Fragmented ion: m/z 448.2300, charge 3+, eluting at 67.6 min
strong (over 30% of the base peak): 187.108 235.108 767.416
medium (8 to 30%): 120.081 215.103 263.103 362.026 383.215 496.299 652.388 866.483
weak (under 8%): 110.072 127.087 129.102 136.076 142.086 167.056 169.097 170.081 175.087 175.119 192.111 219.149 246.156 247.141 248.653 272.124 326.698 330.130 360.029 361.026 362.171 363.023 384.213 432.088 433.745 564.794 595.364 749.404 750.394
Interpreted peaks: Imm-H = 110.072, Imm-F = 120.081, y1+ = 175.119, a2+ = 187.108, y3++ = 192.111, b2+ = 215.103, int DF-CO = 235.108, y2+ = 246.156, y4++ = 248.653, int DF = 263.103, int VDG = 272.124, y6++ = 326.698, b3+ = 330.130, int VDF = 362.171, y3+ = 383.215, y7++ = 384.213, y8++ = 433.745, y4+ = 496.299, y10++ = 564.794, y5+ = 595.364, y6+ = 652.388, y7-H2O+ = 749.404, y7-NH3+ = 750.394, y7+ = 767.416, y8+ = 866.483
Likeliest peptide: DVDFVDGVLHAR
Conf.: confident
Competing matches: none close
Mods: none
Chemical formula: C59H91N17O19
Error: +0.3 ppm
From protein: Glycosyltransferase 61 catalytic domain-containing protein (Pden_1294, A1B1K5)
Location: 86-97
Species: Paracoccus denitrificans
Neutral mass: 1341.668 Da
Order taken from the database: D1-V2

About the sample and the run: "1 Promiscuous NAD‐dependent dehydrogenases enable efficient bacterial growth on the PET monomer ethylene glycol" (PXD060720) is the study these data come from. The sample comes from Paracoccus denitrificans SD1. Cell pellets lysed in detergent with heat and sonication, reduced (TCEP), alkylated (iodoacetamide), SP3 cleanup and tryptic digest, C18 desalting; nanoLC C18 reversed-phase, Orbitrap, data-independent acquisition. Recorded for this sample: material: cells. Cleavage enzyme: trypsin. Fragmentation by HCD; spectra measured on Orbitrap Exploris 480.